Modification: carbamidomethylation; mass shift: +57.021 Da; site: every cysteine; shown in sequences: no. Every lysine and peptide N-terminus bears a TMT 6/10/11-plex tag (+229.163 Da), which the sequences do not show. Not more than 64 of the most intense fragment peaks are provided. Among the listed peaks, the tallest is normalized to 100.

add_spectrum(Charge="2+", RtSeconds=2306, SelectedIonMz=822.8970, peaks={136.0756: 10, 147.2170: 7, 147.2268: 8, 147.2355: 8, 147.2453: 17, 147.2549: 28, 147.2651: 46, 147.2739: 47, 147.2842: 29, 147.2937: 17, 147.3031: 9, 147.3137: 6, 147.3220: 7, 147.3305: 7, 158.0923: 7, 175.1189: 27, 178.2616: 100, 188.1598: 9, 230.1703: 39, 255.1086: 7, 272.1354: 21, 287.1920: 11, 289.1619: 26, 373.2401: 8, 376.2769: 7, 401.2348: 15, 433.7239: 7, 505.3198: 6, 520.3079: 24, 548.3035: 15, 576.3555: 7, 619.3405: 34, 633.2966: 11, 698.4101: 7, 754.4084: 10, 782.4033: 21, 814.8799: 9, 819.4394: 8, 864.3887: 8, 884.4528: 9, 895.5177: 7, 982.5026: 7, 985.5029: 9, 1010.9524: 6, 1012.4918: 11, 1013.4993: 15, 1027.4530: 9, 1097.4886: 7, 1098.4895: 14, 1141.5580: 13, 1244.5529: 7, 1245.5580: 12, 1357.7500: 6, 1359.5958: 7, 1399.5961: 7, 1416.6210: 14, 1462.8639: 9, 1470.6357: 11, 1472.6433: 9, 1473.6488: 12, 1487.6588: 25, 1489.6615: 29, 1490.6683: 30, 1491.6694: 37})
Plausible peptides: {"GNFAYTEQSENR": 0.99}
Modifications: only the fixed ones
Chemical formula: C67[13C]4H106N19[15N]O25
Monoisotopic mass: 1643.7743 Da
Intensity explained: 30%
Cleavages seen: 8 of 11
Stretches of unproven order: T6-E7, Q8-E10
Annotation: {"230.1703": "cleaved tag", "619.3405": "b4", "175.1189": "y1", "289.1619": "y2", "520.3079": "a3", "782.4033": "b5", "272.1354": "y2-NH3", "548.3035": "b3", "401.2348": "b2", "287.1920": "b1", "633.2966": "y5", "1012.4918": "b7", "136.0756": "imm Y", "754.4084": "a5", "373.2401": "a2", "158.0923": "y1-NH3", "1097.4886": "y9", "1244.5529": "y10"}

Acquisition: The sample was obtained from Cricetulus griseus. Sample details: tmt channels: CHO-K1-IgG cells, CHL-YN-IgG cells, lung tissue (triplicates); fraction: 23. Protein cleavage by trypsin. The peptide ions were fragmented by HCD; the mass spectrometer was Orbitrap Fusion Lumos.